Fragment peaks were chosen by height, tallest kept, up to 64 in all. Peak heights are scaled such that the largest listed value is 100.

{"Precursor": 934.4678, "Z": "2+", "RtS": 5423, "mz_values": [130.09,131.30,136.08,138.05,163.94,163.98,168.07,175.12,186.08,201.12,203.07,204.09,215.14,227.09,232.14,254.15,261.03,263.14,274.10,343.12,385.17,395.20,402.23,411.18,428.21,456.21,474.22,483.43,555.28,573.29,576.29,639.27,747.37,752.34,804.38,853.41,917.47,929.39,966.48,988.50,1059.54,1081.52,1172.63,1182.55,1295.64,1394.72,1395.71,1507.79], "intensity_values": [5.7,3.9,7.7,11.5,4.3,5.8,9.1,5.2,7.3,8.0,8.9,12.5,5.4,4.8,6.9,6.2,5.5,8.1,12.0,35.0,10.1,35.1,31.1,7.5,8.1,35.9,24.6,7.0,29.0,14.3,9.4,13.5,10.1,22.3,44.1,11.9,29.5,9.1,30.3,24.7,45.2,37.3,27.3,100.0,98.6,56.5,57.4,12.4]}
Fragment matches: y(1) at 175.12, y(2) at 232.14, y(3) at 395.20, y(5) at 639.27, y(6) at 752.34, y(7) at 853.41, y(8) at 966.48, y(9) at 1081.52, y(10) at 1182.55, y(11) at 1295.64, y(12) at 1394.72, y(13) at 1507.79, b(2) at 203.07, b(3) at 274.10, b(5) at 474.22, b(6) at 573.29, b(4)-H2O at 343.12, b(5)-H2O at 456.21, b(6)-H2O at 555.28, SL internal at 201.12, IT internal at 215.14, imm Y at 136.08
Sequence: SDASLVITDLTLEDYGR
Match probability: 99%
Bonds covered: 14 of 16; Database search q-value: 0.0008; Source protein: Hyaluronan and proteoglycan link protein 1 (HAPLN1, P10915); Neutral mass: 1866.921 Da; Specificity: one end was not made by the enzyme

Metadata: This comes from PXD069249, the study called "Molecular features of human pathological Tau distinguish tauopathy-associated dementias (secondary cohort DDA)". This sample is of Homo sapiens origin. Enzymatic digestion was performed using trypsin. The instrument was Q Exactive HF, and the fragmentation method was HCD.